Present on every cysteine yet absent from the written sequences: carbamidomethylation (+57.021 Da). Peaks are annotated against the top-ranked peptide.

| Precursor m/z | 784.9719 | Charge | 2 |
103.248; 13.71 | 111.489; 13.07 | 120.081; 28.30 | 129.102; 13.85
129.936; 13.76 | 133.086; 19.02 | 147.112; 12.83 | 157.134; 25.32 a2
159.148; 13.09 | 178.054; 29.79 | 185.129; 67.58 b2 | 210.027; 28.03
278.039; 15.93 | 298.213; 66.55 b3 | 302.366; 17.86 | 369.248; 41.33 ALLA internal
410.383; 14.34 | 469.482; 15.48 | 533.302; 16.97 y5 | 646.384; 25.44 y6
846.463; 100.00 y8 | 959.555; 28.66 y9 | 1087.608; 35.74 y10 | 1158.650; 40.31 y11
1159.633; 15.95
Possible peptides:
1. IALLAQIAELGSITR (prob. 99%)
Elemental formula: C70H125N19O21
Monoisotopic mass: 1567.9297 Da
Mass error: -0.3 ppm
Share of listed intensity explained: 63%
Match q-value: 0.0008
Order not fixed by the main ion series: I1-A2, A8-E9, G11-R15

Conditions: Protease used: trypsin. The peptides were measured on Orbitrap Fusion. The peak lists were processed by MaxQuant, which moves fragments of known charge to their 1+ m/z.